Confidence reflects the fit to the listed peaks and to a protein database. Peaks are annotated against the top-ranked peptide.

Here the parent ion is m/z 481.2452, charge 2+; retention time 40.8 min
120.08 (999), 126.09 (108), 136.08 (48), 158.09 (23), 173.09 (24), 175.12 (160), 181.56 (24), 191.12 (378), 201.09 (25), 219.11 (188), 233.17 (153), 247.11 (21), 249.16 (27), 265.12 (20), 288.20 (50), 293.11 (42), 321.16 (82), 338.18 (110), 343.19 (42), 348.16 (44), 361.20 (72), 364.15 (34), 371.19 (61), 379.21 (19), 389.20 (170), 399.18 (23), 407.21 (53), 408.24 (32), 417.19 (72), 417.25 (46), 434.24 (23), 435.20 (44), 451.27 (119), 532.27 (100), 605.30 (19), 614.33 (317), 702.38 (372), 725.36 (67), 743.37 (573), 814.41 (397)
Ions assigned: 175.12 = y1 +R; 338.18 = y2 +Y; 451.27 = y3 +I; 614.33 = y4 +Y; 743.37 = y5 +E; 814.41 = y6 +A; 219.11 = b2 +FA; 348.16 = b3 +E; 158.09 = y1-NH3; 321.16 = y2-NH3; 434.24 = y3-NH3; 725.36 = y5-H2O; 191.12 = a2; 173.09 = internal AE-CO; 201.09 = internal AE; 265.12 = internal EY-CO; 293.11 = internal EY; 364.15 = internal AEY; 120.08 = imm(F); 136.08 = imm(Y)
Peptide call: FAEYIYR
ID confidence: 99%
Modified residues: none
Precursor error: +5.5 ppm
Share of listed intensity explained: 71%
Source protein: Leucine--tRNA ligase, cytoplasmic (CDC60, P26637)
Protein positions: 877-883
Peptide ends: one end was not made by the enzyme

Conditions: In terms of species, the sample is from Saccharomyces cerevisiae. The sample: material: cells; medium: medium lacking leucine and uracil. The peptides come from proteins digested with trypsin. Acquisition: HCD on Orbitrap Eclipse.